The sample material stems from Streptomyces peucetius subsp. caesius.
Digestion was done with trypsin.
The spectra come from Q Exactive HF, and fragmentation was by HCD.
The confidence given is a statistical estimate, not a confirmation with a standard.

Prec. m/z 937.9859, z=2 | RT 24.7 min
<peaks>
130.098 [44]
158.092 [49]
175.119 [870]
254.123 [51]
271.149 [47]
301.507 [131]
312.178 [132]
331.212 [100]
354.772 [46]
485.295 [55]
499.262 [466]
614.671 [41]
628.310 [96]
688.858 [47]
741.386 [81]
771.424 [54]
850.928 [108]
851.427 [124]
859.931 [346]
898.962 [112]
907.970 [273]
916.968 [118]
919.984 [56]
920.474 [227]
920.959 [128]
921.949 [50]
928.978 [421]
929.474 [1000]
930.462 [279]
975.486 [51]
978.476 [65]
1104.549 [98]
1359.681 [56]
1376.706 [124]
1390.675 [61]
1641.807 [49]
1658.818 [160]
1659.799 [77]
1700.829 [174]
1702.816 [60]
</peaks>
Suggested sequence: NRLDEIPHETANPGRR (high)
PTMs: none; Chemical formula: C77H127N29O26; Calculated mass: 1873.9507 Da; Share of listed intensity explained: 61%; Cleavages seen: 7 of 15; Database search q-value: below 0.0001; Order taken from the database: N1-R2, L3-D4, P7-E9, T10-N12, P13-R15
Peak assignments:
<peaks>
130.098 [44] ?
158.092 [49] y1-NH3
175.119 [870] y1
254.123 [51] b2-NH3
271.149 [47] b2
301.507 [131] ?
312.178 [132] ?
331.212 [100] ?
354.772 [46] ?
485.295 [55] y4
499.262 [466] b4
614.671 [41] ?
628.310 [96] b5
688.858 [47] y12++
741.386 [81] b6
771.424 [54] y7
850.928 [108] b15++
851.427 [124] b15++ M+1
859.931 [346] ?
898.962 [112] ?
907.970 [273] ?
916.968 [118] ?
919.984 [56] ?
920.474 [227] ?
920.959 [128] ?
921.949 [50] ?
928.978 [421] precursor-H2O++
929.474 [1000] precursor-NH3++
930.462 [279] ?
975.486 [51] ?
978.476 [65] ?
1104.549 [98] b9
1359.681 [56] y12-NH3
1376.706 [124] y12
1390.675 [61] b12
1641.807 [49] ?
1658.818 [160] ?
1659.799 [77] ?
1700.829 [174] b15
1702.816 [60] ?
</peaks>